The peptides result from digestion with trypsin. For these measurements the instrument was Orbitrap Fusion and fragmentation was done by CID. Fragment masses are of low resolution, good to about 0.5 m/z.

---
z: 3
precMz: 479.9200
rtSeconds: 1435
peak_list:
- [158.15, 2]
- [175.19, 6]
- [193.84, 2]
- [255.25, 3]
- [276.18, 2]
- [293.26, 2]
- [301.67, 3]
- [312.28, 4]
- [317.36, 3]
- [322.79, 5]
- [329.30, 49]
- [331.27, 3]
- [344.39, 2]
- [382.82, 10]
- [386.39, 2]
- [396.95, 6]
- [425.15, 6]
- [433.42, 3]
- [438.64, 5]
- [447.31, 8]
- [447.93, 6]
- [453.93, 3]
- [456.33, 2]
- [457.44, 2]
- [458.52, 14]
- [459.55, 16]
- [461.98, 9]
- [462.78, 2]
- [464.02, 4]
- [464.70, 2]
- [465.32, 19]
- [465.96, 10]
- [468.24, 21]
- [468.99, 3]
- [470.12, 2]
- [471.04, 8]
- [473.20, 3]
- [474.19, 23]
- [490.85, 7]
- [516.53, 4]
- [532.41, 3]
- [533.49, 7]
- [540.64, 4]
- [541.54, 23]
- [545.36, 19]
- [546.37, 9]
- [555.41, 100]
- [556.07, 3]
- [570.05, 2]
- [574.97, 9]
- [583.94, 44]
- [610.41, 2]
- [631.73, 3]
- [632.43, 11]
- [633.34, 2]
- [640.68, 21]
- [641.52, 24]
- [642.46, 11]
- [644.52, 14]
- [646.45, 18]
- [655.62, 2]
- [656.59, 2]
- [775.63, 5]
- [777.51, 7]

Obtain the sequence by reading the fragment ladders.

Neutral mass 1436.738 Da (precursor m/z 479.9200, 3+).

Reading the y ions from the C-terminus, with water plus a proton (19.018) as the start:
y1 175.19: +156.17 = R
y3 329.30: +154.11 = a gap (could be G + P, in either order)
y5 545.36: +216.06 = a gap (could be D + T, or E + S, in either order)
y6 646.45: +101.09 = T
y7 777.51: +131.06 = M
Spacing between the final y ion and MH+: 660.24 = a gap (residues unknown)

The b ladder begins at 1.007 (a proton) and is read from the N-terminus:
b1 386.39: +385.38 = R with the terminal +229.16
b2 533.49: +147.10 = F

Given the precursor mass, the b ion at 533.49 and the y ion at 777.51 break bonds that are 127.75 apart: Q

These singly charged ions give only part of the sequence: (+229.16)-RFQMT[gap 216.06][gap 154.11]R.

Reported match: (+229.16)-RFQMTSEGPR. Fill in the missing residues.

216.06: SE, 216.075 by calculation
154.11: GP, 154.074 by calculation
The whole peptide comes to 1436.740 Da, against 1436.738 measured.

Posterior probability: 99%
Marked peaks:
y1: 175.19
y3: 329.30
y5: 545.36
y6: 646.45
y7: 777.51
b1: 386.39
b2: 533.49
b3 2+: 331.27
b5 2+: 447.31
b6 2+: 490.85
b7 2+: 555.41
b8 2+: 583.94
b9 2+: 632.43
y2-NH3: 255.25
y3-NH3: 312.28
b3-NH3: 644.52
b8-H2O 2+: 574.97
precursor-H2O 3+: 474.19